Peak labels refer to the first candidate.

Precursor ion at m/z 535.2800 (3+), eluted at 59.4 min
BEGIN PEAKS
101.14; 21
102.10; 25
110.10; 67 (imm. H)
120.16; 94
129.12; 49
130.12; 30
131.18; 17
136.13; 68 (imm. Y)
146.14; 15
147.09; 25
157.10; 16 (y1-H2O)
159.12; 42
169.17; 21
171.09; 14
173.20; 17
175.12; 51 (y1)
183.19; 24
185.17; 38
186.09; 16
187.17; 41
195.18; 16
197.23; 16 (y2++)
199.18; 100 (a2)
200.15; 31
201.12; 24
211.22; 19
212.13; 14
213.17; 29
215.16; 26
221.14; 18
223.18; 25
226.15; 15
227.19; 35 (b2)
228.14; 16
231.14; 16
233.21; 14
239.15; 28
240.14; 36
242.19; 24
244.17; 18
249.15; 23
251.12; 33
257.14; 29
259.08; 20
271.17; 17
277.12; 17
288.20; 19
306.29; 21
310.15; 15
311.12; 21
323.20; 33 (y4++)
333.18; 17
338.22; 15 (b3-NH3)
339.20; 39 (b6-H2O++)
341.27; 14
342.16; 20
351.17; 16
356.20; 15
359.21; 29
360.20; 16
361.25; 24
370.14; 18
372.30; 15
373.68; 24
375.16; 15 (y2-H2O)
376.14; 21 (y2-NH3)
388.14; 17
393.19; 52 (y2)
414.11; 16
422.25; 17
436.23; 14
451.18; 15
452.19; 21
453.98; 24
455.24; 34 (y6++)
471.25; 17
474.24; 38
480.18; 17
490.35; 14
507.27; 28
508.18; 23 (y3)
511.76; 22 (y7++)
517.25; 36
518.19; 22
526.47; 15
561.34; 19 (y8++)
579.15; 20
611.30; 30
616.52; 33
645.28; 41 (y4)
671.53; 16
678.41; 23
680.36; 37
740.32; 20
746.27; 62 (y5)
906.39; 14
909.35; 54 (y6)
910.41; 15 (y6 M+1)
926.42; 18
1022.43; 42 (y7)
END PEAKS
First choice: LLQQVLYTHDW[Dioxidation]R - highly likely, 90%
Calculated mass: 1602.8154 Da
Precursor mass error: +1.7 ppm
Bond coverage: 9 of 11
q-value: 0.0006
Species: Salmonella phage
Neutral mass: 1602.818 Da
Stretches of unproven order: none

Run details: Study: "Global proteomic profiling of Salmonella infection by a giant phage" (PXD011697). The sample was sourced from Salmonella phage SPN3US. Conditions of this sample: material: cells; medium: M9CA medium with glucose. The protein sample was treated with trypsin for digestion. For these measurements the instrument was Orbitrap Fusion Lumos. Expect fragment mass errors of up to 0.5 m/z.